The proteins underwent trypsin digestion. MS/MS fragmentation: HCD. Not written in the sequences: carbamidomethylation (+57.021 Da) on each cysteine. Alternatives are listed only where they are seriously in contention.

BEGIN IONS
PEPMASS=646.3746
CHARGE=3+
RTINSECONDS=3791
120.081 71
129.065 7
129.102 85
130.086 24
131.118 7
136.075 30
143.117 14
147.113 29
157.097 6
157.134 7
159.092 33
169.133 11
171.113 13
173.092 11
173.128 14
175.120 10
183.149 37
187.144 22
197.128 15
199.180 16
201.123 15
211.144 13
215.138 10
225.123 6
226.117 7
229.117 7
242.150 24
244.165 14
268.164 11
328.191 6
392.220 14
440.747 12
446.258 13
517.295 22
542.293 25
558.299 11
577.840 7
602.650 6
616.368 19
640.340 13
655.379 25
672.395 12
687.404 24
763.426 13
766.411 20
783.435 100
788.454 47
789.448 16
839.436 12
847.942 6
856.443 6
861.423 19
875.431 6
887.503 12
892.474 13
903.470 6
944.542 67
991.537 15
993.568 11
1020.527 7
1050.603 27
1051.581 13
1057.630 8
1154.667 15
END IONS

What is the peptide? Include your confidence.
KGQVELQPLGVTAVAALDK
Estimated confidence: very high

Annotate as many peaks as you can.
783.44 [b7] | 129.10 [y1-H2O] | 944.54 [y10] | 788.45 [y8] | 183.15 [int PL-CO] | 147.11 [y1] | 1050.60 [b10] | 655.38 [b6] | 542.29 [b5] | 687.40 [y7] | 242.15 [int LQ] | 130.09 [y1-NH3] | 517.30 [y5] | 766.41 [b7-NH3] | 616.37 [y6] | 201.12 [int VT] | 1154.67 [y12] | 392.22 [b7++] | 173.13 [int VT-CO] | 143.12 [int LG-CO] | 446.26 [y4] | 171.11 [int LG] | 211.14 [int PL] | 887.50 [y9] | 440.75 [b8++] | 268.16 [int PLG] | 993.57 [b9] | 173.09 [int TA] | 1057.63 [y11] | 577.84 [y12++] | 226.12 [int QP] | 229.12 [int VE] | 157.10 [int GV] | 328.19 [b6++]

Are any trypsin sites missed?
1 missed: after K1.

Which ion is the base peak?
m/z 783.435 corresponds to b7, i.e. the first 7 residues (KGQVELQ), charge 1+.

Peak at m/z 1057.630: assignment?
The ion at m/z 1057.630 is y11, corresponding to the last 11 residues (LGVTAVAALDK), charge 1+.